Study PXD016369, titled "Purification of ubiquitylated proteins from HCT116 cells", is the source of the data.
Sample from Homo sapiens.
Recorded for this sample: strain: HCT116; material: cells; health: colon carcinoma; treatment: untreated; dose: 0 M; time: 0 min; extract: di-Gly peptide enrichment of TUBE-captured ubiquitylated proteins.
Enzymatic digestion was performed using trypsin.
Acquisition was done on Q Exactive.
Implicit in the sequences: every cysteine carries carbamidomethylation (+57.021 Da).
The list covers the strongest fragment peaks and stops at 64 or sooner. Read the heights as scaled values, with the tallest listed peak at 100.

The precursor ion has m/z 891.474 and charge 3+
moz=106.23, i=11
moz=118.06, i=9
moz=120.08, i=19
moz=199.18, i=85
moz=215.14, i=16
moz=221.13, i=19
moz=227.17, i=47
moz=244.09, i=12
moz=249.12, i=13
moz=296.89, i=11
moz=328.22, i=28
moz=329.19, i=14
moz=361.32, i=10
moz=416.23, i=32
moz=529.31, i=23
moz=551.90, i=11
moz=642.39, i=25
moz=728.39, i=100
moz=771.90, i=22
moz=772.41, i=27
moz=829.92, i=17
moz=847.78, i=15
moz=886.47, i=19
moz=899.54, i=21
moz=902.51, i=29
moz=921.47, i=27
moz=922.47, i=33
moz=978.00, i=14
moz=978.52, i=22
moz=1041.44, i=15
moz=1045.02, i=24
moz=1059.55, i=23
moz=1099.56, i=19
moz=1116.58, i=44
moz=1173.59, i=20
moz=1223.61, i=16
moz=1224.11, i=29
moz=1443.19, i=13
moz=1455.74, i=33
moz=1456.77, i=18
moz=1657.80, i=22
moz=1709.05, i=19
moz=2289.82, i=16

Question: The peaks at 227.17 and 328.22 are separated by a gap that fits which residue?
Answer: The residue matching the gap of 101.05 is threonine (T), residue mass 101.05.

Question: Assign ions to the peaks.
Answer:
| m/z | ion |
|---|---|
| 120.08 | imm(F) |
| 199.18 | a2 |
| 215.14 | LT internal |
| 221.13 | TF-CO internal |
| 227.17 | b2 |
| 244.09 | DQ internal |
| 249.12 | TF internal |
| 328.22 | b3 |
| 329.19 | y3 |
| 416.23 | y4 |
| 529.31 | y5 |
| 642.39 | y6 |
| 728.39 | y13^2 |
| 771.90 | y14^2 |
| 899.54 | y9 |
| 902.51 | b8 |
| 921.47 | y17^2 |
| 1059.55 | y10 |
| 1099.56 | y20^2 |
| 1116.58 | y11 |
| 1223.61 | y22^2 |
| 1224.11 | y22^2 M+1 |
| 1657.80 | y15 |

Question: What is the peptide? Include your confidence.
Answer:
  ILTFDQLALDSPK(gg)GCGTVLLSGPR: very strong, 99%

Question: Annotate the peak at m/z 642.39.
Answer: Assignment for m/z 642.39: y6, i.e. the last 6 residues (LLSGPR), charge 1+.